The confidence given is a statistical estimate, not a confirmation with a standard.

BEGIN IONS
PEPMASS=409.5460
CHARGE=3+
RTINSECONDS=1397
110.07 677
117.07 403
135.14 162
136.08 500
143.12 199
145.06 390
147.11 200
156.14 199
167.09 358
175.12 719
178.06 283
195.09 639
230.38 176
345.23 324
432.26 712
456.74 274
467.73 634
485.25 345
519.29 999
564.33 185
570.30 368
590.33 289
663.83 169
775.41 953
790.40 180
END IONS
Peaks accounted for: 175.12 -> y(1), 345.23 -> y(3), 432.26 -> y(4), 519.29 -> y(5), 590.33 -> y(6), 775.41 -> y(8), 456.74 -> y(9)^2+, 485.25 -> y(10)^2+, 570.30 -> y(12)^2+, 145.06 -> b(2), 117.07 -> a(2), 167.09 -> internal GH-CO, 195.09 -> internal GH, 110.07 -> imm H
Putative peptide: SGIGHGQASSAVR, confident, 99%
Chemical formula: C49H83N19O18; Monoisotopic mass: 1225.6163 Da; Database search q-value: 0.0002; Protein: Filaggrin (FLG, P20930); Neutral mass: 1225.616 Da; Order not shown by the fragments: G6-Q7, A11-V12

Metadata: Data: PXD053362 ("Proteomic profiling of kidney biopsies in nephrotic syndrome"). Species: Homo sapiens. Experimental condition: material: laser-microdissected kidney biopsy tissue (FFPE); clinical group: idiopathic nephrotic syndrome. The digesting enzyme was trypsin. Run on Orbitrap Exploris 480, fragmented with HCD.